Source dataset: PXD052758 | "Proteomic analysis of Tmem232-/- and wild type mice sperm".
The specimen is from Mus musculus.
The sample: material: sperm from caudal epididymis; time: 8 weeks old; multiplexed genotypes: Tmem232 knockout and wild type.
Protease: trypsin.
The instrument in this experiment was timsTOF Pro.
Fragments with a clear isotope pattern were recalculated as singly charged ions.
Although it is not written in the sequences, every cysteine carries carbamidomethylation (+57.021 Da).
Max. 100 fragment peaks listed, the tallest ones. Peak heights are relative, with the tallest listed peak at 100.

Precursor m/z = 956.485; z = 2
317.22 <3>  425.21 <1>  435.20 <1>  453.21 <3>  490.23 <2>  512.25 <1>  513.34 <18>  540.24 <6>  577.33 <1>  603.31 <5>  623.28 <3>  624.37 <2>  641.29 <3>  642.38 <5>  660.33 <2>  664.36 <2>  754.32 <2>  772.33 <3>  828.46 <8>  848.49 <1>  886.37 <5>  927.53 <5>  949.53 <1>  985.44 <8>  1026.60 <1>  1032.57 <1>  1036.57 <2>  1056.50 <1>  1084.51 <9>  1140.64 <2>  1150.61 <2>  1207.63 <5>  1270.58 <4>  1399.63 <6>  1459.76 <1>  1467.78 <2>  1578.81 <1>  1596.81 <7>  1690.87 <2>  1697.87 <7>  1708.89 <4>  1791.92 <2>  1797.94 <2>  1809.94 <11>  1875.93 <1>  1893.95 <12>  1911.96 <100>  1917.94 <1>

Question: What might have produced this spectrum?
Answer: DVTHSTMNVVWEPVLGK (99%)

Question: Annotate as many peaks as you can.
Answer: y3 at 317.22, y5 at 513.34, y6 at 642.38, y7 at 828.46, y8 at 927.53, y9 at 1026.60, y10 at 1140.64, y13 at 1459.76, y14 at 1596.81, y15 at 1697.87, b4 at 453.21, b5 at 540.24, b6 at 641.29, b7 at 772.33, b8 at 886.37, b9 at 985.44, b10 at 1084.51, b11 at 1270.58, b12 at 1399.63, y6-H2O at 624.37, y14-H2O at 1578.81, b4-H2O at 435.20, b6-H2O at 623.28, b7-H2O at 754.32, a4 at 425.21, a5 at 512.25, p at 1911.96